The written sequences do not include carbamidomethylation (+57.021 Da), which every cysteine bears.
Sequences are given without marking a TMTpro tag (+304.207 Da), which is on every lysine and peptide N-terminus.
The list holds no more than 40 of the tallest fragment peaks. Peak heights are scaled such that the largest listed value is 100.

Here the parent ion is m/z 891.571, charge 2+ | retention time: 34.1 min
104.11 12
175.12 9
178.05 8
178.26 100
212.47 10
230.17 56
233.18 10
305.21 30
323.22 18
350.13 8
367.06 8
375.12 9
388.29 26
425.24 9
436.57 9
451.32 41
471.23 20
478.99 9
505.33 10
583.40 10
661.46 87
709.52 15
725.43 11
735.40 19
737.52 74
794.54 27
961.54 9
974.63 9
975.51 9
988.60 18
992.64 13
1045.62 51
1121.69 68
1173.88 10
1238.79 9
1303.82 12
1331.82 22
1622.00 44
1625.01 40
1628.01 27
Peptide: KGPTEPLK
Reliability: probable, 95%
PTMs: only the fixed ones; Monoisotopic mass: 1781.1233 Da; Explained intensity: 47%; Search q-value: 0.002
Explained peaks: {"y3": 661.46, "b1": 737.52, "b5": 1121.69, "y7": 1045.62, "y1": 451.32, "intact tag": 305.21, "b2": 794.54, "b7": 1331.82, "y6": 988.60, "a1": 709.52, "b4": 992.64, "a7": 1303.82, "b4-H2O": 974.63}

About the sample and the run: This sample is of Mus musculus origin. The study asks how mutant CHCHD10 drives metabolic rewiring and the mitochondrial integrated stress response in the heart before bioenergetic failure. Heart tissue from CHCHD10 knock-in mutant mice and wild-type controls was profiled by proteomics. The peptides come from proteins digested with trypsin. The fragmentation method was HCD, and the measurements were made on Orbitrap Fusion Lumos.